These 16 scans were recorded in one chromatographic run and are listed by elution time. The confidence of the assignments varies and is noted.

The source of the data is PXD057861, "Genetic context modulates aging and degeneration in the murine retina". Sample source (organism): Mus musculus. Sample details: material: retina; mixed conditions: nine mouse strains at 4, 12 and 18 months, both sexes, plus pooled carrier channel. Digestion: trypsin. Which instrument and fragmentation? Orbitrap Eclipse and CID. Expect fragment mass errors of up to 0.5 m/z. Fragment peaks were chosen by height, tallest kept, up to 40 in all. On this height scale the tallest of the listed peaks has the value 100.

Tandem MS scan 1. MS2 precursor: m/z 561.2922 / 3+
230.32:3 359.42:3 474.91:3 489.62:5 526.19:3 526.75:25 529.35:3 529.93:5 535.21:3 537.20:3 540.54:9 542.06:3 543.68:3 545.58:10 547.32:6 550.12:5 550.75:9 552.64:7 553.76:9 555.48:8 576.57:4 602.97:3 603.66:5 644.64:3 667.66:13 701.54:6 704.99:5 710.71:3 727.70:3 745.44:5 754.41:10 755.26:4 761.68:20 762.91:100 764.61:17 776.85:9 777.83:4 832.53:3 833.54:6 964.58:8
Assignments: 576.57 (y5), 833.54 (y7), 964.58 (y8), 547.32 (y9^2+), 489.62 (b5^2+), 553.76 (b6^2+), 603.66 (b7^2+), 667.66 (b8^2+), 754.41 (b10^2+), 701.54 (b3-NH3), 832.53 (b4-NH3)
Match: [+304.2071]-RQEMQEVQSSR [99%]
Modifications: a TMTpro tag on the N-terminus; Formula: C61[13C]7H117N21[15N]2O24S; Backbone bonds with an ion: 8 of 10; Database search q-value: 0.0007; Peptide ends: one end was not made by the enzyme

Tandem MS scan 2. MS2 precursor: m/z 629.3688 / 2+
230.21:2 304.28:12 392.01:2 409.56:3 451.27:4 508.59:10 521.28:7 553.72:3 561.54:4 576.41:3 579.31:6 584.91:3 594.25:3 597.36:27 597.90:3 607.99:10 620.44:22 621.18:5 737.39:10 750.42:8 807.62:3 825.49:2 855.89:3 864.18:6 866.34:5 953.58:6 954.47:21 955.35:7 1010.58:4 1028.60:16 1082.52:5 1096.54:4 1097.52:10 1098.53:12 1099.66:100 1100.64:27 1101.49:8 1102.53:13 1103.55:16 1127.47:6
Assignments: 451.27 (y1), 579.31 (y3), 737.39 (y5), 866.34 (y6), 521.28 (b2), 750.42 (b5), 594.25 (a3), 620.44 (parent-H2O^2+)
Match: [+304.2071]-SETGAGK[+304.2071] [98%]
Modifications: a TMTpro tag on the N-terminus and a TMTpro tag on K7; Formula: C41[13C]14H94N10[15N]4O18; Backbone bonds with an ion: 5 of 6; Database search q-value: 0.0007; Peptide ends: one end was not made by the enzyme

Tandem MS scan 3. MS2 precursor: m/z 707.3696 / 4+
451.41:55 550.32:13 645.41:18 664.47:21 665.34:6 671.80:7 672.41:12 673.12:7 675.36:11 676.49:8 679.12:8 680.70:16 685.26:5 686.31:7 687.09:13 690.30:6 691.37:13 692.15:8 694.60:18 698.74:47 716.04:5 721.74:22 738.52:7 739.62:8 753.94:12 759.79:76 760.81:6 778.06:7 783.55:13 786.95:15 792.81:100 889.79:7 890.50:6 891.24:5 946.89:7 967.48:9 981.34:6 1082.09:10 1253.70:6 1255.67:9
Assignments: 451.41 (y1), 738.52 (y4), 550.32 (b3), 1255.67 (b10)
Match: [+304.2071]-ASSSLGGFEDNFDLQSQSTVK[+304.2071] selected as M+1 [70%]

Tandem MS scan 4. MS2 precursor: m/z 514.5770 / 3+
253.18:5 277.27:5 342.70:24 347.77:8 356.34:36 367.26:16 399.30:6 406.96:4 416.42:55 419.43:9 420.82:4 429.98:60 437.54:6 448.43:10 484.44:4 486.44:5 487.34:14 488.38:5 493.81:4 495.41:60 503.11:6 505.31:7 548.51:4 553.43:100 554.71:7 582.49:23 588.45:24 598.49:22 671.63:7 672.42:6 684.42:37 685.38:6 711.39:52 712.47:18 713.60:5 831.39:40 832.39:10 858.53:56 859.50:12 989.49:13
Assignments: 253.18 (y2), 367.26 (y3), 553.43 (y4), 277.27 (y4^2+), 684.42 (y5), 342.70 (y5^2+), 831.39 (y6), 416.42 (y6^2+), 419.43 (b1), 582.49 (b2), 711.39 (b3), 356.34 (b3^2+), 858.53 (b4), 429.98 (b4^2+), 989.49 (b5), 495.41 (b5^2+), 588.45 (b6^2+), 420.82 (b4-H2O^2+), 486.44 (b5-H2O^2+), 685.38 (y5 isotope), 712.47 (b3 isotope), 832.39 (y6 isotope), 859.50 (b4 isotope)
Match: [+304.2071]-NYEFMWNPH [99%]
Modifications: a TMTpro tag on the N-terminus; Formula: C66[13C]7H97N15[15N]2O18S; Backbone bonds with an ion: 7 of 8; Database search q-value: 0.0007; Peptide ends: one end was not made by the enzyme

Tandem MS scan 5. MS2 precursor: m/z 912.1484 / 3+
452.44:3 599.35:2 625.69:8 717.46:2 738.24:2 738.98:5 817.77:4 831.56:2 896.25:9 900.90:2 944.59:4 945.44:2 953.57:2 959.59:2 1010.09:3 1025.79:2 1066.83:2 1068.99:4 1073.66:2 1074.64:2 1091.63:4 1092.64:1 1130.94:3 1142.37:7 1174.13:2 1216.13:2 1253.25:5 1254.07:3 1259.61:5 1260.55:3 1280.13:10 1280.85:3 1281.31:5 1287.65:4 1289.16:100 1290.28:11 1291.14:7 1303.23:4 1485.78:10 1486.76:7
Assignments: 717.46 (y6), 944.59 (y8), 1073.66 (y9), 1259.61 (y10), 1485.78 (y12), 959.59 (y13^2+), 1068.99 (y15^2+), 1142.37 (y16^2+), 452.44 (b1), 625.69 (b5^2+), 896.25 (b9^2+), 1130.94 (b13^2+), 1280.85 (b16^2+), 945.44 (y8 isotope), 1074.64 (y9 isotope), 1260.55 (y10 isotope), 1486.76 (y12 isotope)
Match: [+304.2071]-FFSMK[+304.2071]PEWENLNQSNVR [99%]
Modifications: a TMTpro tag on the N-terminus and a TMTpro tag on K5; Formula: C111[13C]14H190N28[15N]4O34S; Backbone bonds with an ion: 10 of 16; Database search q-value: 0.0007; Peptide ends: one end was not made by the enzyme

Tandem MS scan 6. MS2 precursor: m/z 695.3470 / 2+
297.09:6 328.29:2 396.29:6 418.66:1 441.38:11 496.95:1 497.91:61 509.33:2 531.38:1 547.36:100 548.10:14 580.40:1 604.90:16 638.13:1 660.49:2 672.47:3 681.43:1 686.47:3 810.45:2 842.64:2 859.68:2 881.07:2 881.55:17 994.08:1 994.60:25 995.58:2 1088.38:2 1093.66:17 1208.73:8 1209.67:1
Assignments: 297.09 (y2), 396.29 (y3), 509.33 (y4), 681.43 (b3), 810.45 (b4), 881.55 (b5), 994.60 (b6), 1093.66 (b7), 1208.73 (b8), 686.47 (parent-H2O^2+), 995.58 (b6 isotope), 1209.67 (b8 isotope)
Match: [+304.2071]-NFDEALVDY [99%]
Modifications: a TMTpro tag on the N-terminus; Formula: C57[13C]7H93N11[15N]2O21; Backbone bonds with an ion: 6 of 8; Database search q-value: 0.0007; Peptide ends: one end was not made by the enzyme

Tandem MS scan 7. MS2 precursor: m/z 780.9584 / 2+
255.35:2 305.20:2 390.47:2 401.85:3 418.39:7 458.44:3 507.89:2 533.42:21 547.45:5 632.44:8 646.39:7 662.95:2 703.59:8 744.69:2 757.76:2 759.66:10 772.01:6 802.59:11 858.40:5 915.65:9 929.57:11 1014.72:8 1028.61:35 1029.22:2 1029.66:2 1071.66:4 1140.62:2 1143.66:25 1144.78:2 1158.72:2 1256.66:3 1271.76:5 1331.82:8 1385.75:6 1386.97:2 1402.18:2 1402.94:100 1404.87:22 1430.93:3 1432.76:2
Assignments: 547.45 (y5), 646.39 (y6), 759.66 (y7), 858.40 (y8), 929.57 (y9), 1028.61 (y10), 1143.66 (y11), 418.39 (b1), 533.42 (b2), 632.44 (b3), 703.59 (b4), 802.59 (b5), 915.65 (b6), 1014.72 (b7), 1071.66 (b8), 1158.72 (b9), 1271.76 (b10-H2O), 390.47 (a1), 772.01 (parent-H2O^2+), 1144.78 (y11 isotope)
Match: [+304.2071]-LDVAVLVGSMPR [99%]
Modifications: a TMTpro tag on the N-terminus; Formula: C63[13C]7H122N16[15N]2O19S; Backbone bonds with an ion: 9 of 11; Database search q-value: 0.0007; Peptide ends: one end was not made by the enzyme

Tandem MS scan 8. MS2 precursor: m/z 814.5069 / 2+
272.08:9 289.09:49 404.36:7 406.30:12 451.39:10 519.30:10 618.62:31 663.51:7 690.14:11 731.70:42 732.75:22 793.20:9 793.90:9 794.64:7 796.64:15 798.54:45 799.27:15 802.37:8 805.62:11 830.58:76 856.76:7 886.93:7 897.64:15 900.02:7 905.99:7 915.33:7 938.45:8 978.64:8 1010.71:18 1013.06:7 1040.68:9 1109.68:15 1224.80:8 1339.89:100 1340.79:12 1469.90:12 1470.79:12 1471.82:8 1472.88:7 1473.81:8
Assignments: 289.09 (y2), 404.36 (y3), 798.54 (y7), 897.64 (y8), 1010.71 (y9), 1109.68 (y10), 406.30 (b1), 519.30 (b2), 618.62 (b3), 731.70 (b4), 830.58 (b5), 1040.68 (b7), 1224.80 (b9), 1339.89 (b10), 272.08 (y2-NH3), 805.62 (parent-H2O^2+), 732.75 (b4 isotope), 1340.79 (b10 isotope)
Match: [+304.2071]-TLVLVPLLAN[+0.9840]NR [99%]
Modifications: a TMTpro tag on the N-terminus and deamidation on N10; Formula: C68[13C]7H131N17[15N]2O20; Backbone bonds with an ion: 8 of 11; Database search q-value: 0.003

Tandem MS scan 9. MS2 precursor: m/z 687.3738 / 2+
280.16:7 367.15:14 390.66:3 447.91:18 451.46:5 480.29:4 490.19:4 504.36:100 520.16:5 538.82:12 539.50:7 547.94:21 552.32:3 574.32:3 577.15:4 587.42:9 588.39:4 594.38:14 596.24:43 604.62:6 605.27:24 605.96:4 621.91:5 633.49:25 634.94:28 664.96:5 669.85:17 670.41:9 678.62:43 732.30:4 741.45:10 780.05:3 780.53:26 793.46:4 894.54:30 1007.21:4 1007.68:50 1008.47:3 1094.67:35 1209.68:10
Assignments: 280.16 (y2), 367.15 (y3), 480.29 (y4), 594.38 (y5), 741.45 (y6), 633.49 (b3), 780.53 (b4), 894.54 (b5), 1007.68 (b6), 1094.67 (b7), 678.62 (parent-H2O^2+)
Match: [+304.2071]-NTLFNLSNF [99%]
Modifications: a TMTpro tag on the N-terminus; Formula: C57[13C]7H97N13[15N]2O18; Backbone bonds with an ion: 5 of 8; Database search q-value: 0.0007; Peptide ends: one end was not made by the enzyme

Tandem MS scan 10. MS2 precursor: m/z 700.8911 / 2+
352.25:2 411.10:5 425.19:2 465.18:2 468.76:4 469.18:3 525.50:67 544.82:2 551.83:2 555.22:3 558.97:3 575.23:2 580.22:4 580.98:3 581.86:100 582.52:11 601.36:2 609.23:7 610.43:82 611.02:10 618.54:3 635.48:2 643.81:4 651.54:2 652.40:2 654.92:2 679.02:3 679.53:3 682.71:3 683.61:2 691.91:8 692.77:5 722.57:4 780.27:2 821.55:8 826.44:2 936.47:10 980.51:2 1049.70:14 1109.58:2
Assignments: 352.25 (y3), 580.22 (y5), 679.53 (y6), 826.44 (y7), 575.23 (b3), 722.57 (b4), 821.55 (b5), 936.47 (b6), 1049.70 (b7), 691.91 (parent-H2O^2+)
Match: [+304.2071]-AAQFVDLLGY [90%]
Modifications: a TMTpro tag on the N-terminus; Formula: C60[13C]7H102N12[15N]2O18; Backbone bonds with an ion: 5 of 9; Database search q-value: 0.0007; Peptide ends: one end was not made by the enzyme

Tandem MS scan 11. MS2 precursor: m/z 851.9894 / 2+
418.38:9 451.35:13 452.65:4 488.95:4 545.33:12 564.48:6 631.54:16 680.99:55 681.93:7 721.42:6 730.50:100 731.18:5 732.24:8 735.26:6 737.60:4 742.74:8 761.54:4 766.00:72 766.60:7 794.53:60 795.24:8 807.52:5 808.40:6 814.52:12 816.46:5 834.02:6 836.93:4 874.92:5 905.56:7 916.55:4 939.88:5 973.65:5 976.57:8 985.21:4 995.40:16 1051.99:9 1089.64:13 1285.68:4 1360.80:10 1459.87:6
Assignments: 1285.68 (y13), 418.38 (b1), 905.56 (b5), 976.57 (b6), 1089.64 (b7), 1360.80 (b10), 1459.87 (b11)
Match: [+304.2071]-IPNIYAIGDVVAGP [90%]
Modifications: a TMTpro tag on the N-terminus; Formula: C73[13C]7H128N16[15N]2O22; Backbone bonds with an ion: 6 of 13; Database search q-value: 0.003; Peptide ends: one end was not made by the enzyme

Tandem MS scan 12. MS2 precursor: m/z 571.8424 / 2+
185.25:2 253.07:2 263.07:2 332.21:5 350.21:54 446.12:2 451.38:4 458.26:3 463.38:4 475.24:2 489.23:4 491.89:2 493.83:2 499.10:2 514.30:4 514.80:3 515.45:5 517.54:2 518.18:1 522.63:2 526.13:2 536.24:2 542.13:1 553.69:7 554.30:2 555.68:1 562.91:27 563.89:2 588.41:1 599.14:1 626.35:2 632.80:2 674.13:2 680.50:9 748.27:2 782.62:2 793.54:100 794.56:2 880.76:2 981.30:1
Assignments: 253.07 (y2), 350.21 (y3), 463.38 (y4), 680.50 (b3), 793.54 (b4), 332.21 (y3-H2O), 489.23 (a2), 562.91 (parent-H2O^2+), 794.56 (b4 isotope)
Match: [+304.2071]-VLYLPSF [95%]
Modifications: a TMTpro tag on the N-terminus; Formula: C51[13C]7H88N8[15N]2O13; Backbone bonds with an ion: 3 of 6; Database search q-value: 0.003; Peptide ends: one end was not made by the enzyme

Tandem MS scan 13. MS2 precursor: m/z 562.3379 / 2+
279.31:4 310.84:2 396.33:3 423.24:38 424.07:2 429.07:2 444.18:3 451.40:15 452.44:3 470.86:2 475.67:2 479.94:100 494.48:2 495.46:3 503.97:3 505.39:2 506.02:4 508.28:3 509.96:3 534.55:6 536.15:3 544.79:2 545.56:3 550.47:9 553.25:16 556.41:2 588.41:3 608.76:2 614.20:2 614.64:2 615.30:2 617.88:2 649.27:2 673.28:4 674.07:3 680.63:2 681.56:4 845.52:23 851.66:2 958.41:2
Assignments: 279.31 (y2), 536.15 (y4), 588.41 (b3), 845.52 (b5), 553.25 (parent-H2O^2+)
Match: [+304.2071]-GILQELF [40%]

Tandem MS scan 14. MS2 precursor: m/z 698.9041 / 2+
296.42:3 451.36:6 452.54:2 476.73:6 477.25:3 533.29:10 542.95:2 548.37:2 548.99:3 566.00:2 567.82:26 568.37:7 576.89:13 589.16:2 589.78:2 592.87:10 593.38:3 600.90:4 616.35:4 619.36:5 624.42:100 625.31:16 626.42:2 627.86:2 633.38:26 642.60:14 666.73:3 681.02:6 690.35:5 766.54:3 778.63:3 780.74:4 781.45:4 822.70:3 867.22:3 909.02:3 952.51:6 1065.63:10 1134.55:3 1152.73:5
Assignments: 778.63 (y7), 619.36 (b4), 766.54 (b5), 952.51 (b7), 1065.63 (b8), 1152.73 (b9), 1134.55 (b9-H2O)
Match: [+304.2071]-AGSVFGEISLL [90%]
Modifications: a TMTpro tag on the N-terminus; Formula: C58[13C]7H106N12[15N]2O19; Backbone bonds with an ion: 5 of 10; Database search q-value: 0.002; Peptide ends: one end was not made by the enzyme

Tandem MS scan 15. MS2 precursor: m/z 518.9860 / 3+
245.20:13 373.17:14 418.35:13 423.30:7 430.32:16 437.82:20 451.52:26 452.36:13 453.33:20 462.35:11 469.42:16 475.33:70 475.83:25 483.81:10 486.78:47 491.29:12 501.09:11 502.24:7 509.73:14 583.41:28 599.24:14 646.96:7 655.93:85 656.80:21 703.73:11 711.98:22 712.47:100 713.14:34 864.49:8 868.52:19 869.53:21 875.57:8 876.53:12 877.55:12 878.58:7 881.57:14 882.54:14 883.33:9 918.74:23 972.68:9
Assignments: 245.20 (y2), 583.41 (y5), 418.35 (b1), 430.32 (b5^2+), 972.68 (b6), 486.78 (b6^2+), 599.24 (b8^2+), 655.93 (b9^2+), 712.47 (b10^2+), 469.42 (y4-NH3), 646.96 (b9-H2O^2+), 703.73 (b10-H2O^2+), 491.29 (a2)
Match: [+304.2071]-ITPENLPQILL [90%]
Modifications: a TMTpro tag on the N-terminus; Formula: C66[13C]7H124N14[15N]2O20; Backbone bonds with an ion: 6 of 10; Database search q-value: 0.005; Peptide ends: one end was not made by the enzyme

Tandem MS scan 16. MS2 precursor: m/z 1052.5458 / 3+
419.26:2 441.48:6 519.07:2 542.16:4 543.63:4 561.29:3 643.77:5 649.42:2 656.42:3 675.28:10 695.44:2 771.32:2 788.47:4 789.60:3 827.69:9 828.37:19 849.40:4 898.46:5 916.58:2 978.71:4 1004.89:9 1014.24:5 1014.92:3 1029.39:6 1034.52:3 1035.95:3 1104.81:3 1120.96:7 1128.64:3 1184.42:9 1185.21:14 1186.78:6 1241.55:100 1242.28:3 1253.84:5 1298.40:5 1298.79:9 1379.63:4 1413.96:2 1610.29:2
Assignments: 675.28 (y6), 788.47 (y7), 1029.39 (y9), 1128.64 (y10), 916.58 (b6), 828.37 (b12^2+), 1184.42 (b18^2+), 1241.55 (b19^2+), 1298.79 (b20^2+), 542.16 (y5-H2O)
Match: [+304.2071]-LTRPGSSYFNLNPFEVLQIDPEVTD [90%]
Modifications: a TMTpro tag on the N-terminus; Formula: C137[13C]7H220N32[15N]2O45; Backbone bonds with an ion: 7 of 24; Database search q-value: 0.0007; Peptide ends: one end was not made by the enzyme